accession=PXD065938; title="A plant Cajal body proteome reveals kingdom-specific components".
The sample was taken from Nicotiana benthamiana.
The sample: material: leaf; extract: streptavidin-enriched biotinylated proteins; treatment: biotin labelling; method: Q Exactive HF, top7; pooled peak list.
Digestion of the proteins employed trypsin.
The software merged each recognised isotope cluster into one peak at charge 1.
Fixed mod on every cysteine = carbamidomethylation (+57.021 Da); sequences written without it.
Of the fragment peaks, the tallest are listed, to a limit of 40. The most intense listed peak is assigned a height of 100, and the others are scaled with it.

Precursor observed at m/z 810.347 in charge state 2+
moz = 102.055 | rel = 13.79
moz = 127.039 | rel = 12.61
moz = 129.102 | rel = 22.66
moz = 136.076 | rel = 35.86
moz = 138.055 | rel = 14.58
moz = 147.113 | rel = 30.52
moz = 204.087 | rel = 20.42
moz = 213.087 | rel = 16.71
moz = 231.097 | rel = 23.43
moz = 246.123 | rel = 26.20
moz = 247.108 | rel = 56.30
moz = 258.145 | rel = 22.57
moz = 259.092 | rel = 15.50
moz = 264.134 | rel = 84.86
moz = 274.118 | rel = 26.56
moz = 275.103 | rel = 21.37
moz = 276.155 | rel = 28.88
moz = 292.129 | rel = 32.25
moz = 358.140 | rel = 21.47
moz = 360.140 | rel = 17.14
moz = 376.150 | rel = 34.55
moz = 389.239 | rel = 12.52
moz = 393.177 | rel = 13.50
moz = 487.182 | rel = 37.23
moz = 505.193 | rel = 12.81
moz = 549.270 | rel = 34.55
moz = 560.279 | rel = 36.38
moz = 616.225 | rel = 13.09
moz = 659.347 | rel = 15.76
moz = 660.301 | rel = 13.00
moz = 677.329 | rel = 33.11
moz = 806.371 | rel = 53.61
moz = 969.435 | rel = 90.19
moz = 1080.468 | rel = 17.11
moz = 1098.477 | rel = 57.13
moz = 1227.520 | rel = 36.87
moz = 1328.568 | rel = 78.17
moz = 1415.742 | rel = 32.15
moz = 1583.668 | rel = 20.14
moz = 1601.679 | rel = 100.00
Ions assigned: immonium E = 102.055, y1-H2O = 129.102, immonium Y = 136.076, y1 = 147.113, internal TE-H2O = 213.087, internal TE = 231.097, y2-H2O = 258.145, internal EE = 259.092, a2 = 264.134, b2-H2O = 274.118, b2-NH3 = 275.103, y2 = 276.155, b2 = 292.129, internal TEE = 360.140, b3-NH3 = 376.150, y3 = 389.239, b3 = 393.177, b4-NH3 = 505.193, y4 = 549.270, y5-NH3 = 660.301, y5 = 677.329, y6 = 806.371, y7 = 969.435, y8-H2O = 1080.468, y8 = 1098.477, y9 = 1227.520, y10 = 1328.568
Candidates:
1) QYTEEYEQCIEK (prob. 99%)
Molecular formula: C69H102N16O27S
Calculated mass: 1618.6821 Da
Share of listed intensity explained: 68%
Cleavages seen: 10 of 11
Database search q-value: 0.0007
Order not shown by the fragments: Q1-Y2